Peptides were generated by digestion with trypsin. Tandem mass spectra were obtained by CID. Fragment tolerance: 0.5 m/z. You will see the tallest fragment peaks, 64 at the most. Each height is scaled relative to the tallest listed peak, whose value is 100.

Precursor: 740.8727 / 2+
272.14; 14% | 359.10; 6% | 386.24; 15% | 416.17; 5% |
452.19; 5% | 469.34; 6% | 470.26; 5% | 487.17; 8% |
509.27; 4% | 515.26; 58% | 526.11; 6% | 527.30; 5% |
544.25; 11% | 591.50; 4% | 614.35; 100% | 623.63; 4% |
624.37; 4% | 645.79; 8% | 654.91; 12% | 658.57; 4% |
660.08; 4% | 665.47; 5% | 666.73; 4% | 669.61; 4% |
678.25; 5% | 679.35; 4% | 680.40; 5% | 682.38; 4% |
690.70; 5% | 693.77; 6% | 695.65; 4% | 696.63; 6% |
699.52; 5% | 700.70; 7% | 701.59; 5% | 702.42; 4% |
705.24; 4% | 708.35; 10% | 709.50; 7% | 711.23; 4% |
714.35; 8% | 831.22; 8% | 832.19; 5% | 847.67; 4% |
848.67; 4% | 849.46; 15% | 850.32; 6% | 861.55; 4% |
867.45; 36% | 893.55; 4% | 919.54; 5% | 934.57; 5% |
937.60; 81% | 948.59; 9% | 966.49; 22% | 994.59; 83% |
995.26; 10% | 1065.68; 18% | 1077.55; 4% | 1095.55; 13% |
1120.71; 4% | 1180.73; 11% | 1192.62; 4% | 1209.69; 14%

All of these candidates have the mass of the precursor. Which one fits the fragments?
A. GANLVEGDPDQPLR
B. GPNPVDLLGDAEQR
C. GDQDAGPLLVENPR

Answer: C

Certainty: almost certain
Explained peaks: y2 (272.14), y3 (386.24), y4 (515.26), y5 (614.35), y8 (937.60), y9 (994.59), y10 (1065.68), y11 (1180.73), y12^2 (654.91), b4 (416.17), b5 (487.17), b6 (544.25), b9 (867.45), b10 (966.49), b11 (1095.55), b12 (1209.69), y8-H2O (919.54), b6-H2O (526.11), b9-H2O (849.46), b10-H2O (948.59), b11-H2O (1077.55), b12-NH3 (1192.62)